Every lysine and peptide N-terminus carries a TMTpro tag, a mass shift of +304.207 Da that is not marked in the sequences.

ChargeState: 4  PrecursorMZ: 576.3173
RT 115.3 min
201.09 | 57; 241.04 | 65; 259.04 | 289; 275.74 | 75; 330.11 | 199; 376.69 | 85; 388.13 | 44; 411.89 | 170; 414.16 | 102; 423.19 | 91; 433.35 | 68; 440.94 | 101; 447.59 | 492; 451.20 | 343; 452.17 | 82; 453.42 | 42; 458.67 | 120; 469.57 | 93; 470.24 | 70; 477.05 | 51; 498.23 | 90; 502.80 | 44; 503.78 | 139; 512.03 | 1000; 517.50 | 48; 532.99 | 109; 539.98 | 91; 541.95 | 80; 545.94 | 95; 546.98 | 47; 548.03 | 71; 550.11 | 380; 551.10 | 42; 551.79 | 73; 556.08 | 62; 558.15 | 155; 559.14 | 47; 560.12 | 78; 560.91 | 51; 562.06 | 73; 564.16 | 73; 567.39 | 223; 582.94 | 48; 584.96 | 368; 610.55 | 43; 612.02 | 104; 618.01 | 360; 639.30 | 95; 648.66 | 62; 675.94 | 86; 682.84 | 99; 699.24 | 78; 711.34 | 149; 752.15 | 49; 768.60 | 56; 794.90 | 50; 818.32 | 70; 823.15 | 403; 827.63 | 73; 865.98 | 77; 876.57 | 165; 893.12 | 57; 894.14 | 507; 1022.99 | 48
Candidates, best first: {"DGFGAEGGSTITQQVVK": 0.90}
PTMs: only the fixed ones; Theoretical neutral mass: 2301.2462 Da; Error: -2.6 ppm; Share of listed intensity explained: 21%; Bonds covered: 10 of 16; Stretches of unproven order: D1-A5, T10-I11
Labelled peaks:
* 275.74 = y_2²⁺
* 376.69 = b_5²⁺
* 433.35 = y_1-H2O
* 451.20 = y_1
* 452.17 = y_1+i
* 453.42 = y_5²⁺
* 498.23 = b_8²⁺
* 503.78 = y_6²⁺
* 532.99 = b_9-H2O²⁺
* 541.95 = b_9²⁺
* 550.11 = y_2
* 551.10 = y_2+i
* 682.84 = y_10²⁺
* 711.34 = y_11²⁺
* 827.63 = b_14²⁺

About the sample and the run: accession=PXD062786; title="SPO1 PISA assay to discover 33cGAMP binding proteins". The sample was obtained from Bacillus phage SPO1. The sample: material: phage-infected cell lysate; extract: soluble protein after heat treatment (PISA); multiplexed conditions: buffer control, 3′3′-cGAMP 200 µM, 3′3′-cGG 200 µM; heat gradient 48–58 °C. Digestion protease: trypsin. The fragmentation method was CID, and the measurements were made on Orbitrap Eclipse. Fragment masses are of low resolution, good to about 0.5 m/z.